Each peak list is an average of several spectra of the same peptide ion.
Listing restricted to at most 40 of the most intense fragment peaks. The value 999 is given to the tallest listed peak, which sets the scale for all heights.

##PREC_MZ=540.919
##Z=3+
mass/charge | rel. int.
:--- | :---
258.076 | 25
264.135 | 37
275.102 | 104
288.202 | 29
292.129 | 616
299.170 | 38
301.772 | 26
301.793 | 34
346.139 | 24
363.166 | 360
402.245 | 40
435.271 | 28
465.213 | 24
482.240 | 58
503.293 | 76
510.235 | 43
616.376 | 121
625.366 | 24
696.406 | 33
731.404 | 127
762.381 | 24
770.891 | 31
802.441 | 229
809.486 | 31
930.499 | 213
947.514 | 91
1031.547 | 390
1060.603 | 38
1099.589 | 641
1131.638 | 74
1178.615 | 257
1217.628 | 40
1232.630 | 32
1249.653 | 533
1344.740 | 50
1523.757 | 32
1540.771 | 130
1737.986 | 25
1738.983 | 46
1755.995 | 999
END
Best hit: YQAFT(+79.97)QADLTNLR 0.99
Elemental formula: C68H106N19O25P | Theoretical neutral mass: 1619.7345 Da | Intensity explained: 36% | Bonds covered: 10 of 12 | Organism: Escherichia coli | Order not shown by the fragments: Y1-Q2, L12-R13
Fragment assignments: [(264.135, "a2"), (275.102, "b2-NH3"), (288.202, "y2"), (292.129, "b2"), (346.139, "b3-NH3"), (363.166, "b3"), (402.245, "y3"), (482.240, "a4"), (503.293, "y4"), (510.235, "b4"), (616.376, "y5"), (731.404, "y6"), (802.441, "y7"), (930.499, "y8")]

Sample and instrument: The sample material stems from Escherichia coli. Fragmentation mode: HCD.